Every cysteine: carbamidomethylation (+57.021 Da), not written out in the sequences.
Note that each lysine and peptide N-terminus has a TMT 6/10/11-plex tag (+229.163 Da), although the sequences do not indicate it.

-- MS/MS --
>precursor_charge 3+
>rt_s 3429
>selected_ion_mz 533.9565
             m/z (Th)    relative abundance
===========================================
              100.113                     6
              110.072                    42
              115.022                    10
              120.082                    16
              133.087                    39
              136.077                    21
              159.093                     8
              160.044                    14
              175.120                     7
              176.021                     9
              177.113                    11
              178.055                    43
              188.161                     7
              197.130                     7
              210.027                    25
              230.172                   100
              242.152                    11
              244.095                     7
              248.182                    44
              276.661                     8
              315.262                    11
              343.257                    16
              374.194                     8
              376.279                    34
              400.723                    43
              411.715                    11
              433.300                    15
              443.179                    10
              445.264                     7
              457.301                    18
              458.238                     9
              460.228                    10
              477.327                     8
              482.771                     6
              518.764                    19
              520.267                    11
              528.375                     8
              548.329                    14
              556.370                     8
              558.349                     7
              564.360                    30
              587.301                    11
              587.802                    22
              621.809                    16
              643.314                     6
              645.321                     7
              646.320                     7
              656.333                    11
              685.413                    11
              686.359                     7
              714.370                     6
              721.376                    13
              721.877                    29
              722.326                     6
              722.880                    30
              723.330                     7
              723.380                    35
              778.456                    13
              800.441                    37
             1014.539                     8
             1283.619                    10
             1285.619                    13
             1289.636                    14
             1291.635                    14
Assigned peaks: [(230.172, "cleaved tag"), (315.262, "a1+"), (343.257, "b1+"), (376.279, "y1+"), (400.723, "y5++"), (457.301, "b2+"), (458.238, "y6++"), (477.327, "y2+"), (528.375, "a3+"), (556.370, "b3+"), (564.360, "y3+"), (685.413, "b4+"), (800.441, "b5+")]
Best match: LNVEDVDSTK + a sodium ion in place of a proton (+21.982 Da) (site open) (confidence 90%)
Precursor neutral mass: 1598.848 Da

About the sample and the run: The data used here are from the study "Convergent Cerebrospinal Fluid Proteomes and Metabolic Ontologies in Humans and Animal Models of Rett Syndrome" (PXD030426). Organisms in this study: Homo sapiens and Rattus norvegicus. The proteins had been digested by trypsin. Data were collected with HCD fragmentation on Orbitrap Fusion Lumos.